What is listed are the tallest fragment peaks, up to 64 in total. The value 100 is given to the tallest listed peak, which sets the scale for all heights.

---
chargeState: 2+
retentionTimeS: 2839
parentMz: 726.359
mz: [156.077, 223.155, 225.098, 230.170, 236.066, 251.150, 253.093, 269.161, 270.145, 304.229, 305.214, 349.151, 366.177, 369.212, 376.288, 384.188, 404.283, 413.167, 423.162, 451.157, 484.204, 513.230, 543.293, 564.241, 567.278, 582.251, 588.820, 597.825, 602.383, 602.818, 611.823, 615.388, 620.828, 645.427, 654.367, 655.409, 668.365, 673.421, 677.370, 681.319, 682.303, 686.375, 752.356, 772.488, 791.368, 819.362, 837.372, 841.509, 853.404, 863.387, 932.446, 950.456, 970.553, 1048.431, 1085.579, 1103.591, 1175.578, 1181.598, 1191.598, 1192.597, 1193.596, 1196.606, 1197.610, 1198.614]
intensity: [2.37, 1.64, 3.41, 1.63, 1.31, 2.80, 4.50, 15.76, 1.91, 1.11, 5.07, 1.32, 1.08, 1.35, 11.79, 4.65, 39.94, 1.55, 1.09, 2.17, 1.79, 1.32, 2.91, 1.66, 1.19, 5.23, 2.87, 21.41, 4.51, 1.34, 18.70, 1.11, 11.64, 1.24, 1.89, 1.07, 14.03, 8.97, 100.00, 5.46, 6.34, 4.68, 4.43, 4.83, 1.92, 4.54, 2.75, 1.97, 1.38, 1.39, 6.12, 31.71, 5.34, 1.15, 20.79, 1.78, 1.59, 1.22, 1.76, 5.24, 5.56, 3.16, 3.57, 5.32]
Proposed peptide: [TMTpro]-VPTAVS[Phospho]EDHL
ID confidence: confident, 99%
PTMs: a TMTpro tag on the N-terminus and phosphorylation on S6
Formula: C54[13C]7H100N13[15N]2O23P
Explained intensity: 70%
Protein: Choline/ethanolamine transporter FLVCR2 (FLVCR2, Q9UPI3)
Protein's organism: Homo sapiens
Precursor neutral mass: 1450.703 Da
Residues the ladder does not order: P2-T3, H9-L10
Ion assignments: 269.16 [y2+], 384.19 [y3+], 513.23 [y4+], 1048.43 [y9+], 404.28 [b1+], 602.38 [b3+], 673.42 [b4+], 772.49 [b5+], 251.15 [y2-H2O+], 366.18 [y3-H2O+], 582.25 [y5-H3PO4+], 681.32 [y6-H3PO4+], 752.36 [y7-H3PO4+], 853.40 [y8-H3PO4+], 950.46 [y9-H3PO4+], 655.41 [b4-H2O+], 841.51 [b6-H3PO4+], 970.55 [b7-H3PO4+], 1085.58 [b8-H3PO4+], 611.82 [b9-H3PO4++], 376.29 [a1+], 645.43 [a4+], 677.37 [precursor-H3PO4++], 225.10 [internal DH-CO], 253.09 [internal DH], 270.15 [internal PTA], 369.21 [internal PTAV], 305.21 [whole tag]

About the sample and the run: Sample organism: Homo sapiens. The study builds a human iPSC-derived sensory neuron model of paclitaxel-induced axon degeneration and screens kinase inhibitors for neuroprotection, identifying STE20 kinases (MAP4K4, MINK1, TNIK) as targets. This dataset holds the 24 high-pH reversed-phase fractions of one TMTpro 18plex phosphoproteome multiplex, in which the compared conditions are mixed within each run. Sample details: run type: fraction series; extract: Fe-NTA phosphopeptide enrichment; fraction: 21. Digestion enzyme: trypsin. The mass spectrometer used was Orbitrap Ascend, with HCD as the fragmentation method.